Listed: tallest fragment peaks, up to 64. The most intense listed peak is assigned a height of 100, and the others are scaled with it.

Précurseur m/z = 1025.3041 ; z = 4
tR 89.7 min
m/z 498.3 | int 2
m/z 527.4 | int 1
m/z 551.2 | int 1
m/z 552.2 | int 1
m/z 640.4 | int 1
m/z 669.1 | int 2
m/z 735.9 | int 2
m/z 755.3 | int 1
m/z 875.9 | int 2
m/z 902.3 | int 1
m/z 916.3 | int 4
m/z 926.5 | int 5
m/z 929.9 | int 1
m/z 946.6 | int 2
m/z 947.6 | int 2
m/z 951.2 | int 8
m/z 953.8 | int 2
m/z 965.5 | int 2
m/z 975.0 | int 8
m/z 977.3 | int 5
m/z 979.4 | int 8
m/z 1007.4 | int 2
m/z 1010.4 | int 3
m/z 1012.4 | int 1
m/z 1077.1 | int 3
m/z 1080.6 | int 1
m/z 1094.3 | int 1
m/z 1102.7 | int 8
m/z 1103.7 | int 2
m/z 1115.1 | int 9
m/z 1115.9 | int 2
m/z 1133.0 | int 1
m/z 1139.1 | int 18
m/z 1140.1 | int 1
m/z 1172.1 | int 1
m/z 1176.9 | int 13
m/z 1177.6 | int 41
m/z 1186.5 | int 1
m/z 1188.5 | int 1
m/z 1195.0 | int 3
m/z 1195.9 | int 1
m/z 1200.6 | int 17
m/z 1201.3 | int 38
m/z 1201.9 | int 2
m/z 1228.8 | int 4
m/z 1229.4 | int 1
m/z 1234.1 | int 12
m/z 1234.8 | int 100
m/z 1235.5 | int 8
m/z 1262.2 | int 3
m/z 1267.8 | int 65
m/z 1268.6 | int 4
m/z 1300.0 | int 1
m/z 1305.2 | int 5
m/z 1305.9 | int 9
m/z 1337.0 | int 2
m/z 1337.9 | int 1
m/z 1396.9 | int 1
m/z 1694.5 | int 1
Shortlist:
* ALIVTADANEAVALSARNIPGVTVVEAN(deam)GINVLDVVNHEK at M+1 - 75%
* ALIVTADANEAVALSARNIPGVTVVEANGIN(deam)VLDVVNHEK at M+1 - 10%
* another sequence or form - 15%
Source protein: Large ribosomal subunit protein uL4 (rplD, P42921); Protein positions: 152-191; Protein's organism: Bacillus subtilis
Assignments (first sequence): 977.3 [y(28)(3+)], 1010.4 [y(29)(3+)], 1077.1 [y(31)(3+)], 1102.7 [y(21)(2+)], 1115.1 [y(32)(3+)], 1176.9 [y(34)(3+)], 1200.6 [y(35)(3+)], 1234.8 [y(36)(3+)], 1267.8 [y(37)(3+)], 1305.2 [y(38)(3+)]

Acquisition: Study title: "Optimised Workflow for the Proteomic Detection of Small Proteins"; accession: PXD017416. Species sampled: Bacillus subtilis subsp. subtilis str. 168. The sample: strain: 168 trp+; material: cells (intracellular proteins); extract: Lys-C digest; method: LTQ Orbitrap Elite, CID. Acquired with CID fragmentation. MS2 resolution: low (0.5 m/z tolerance).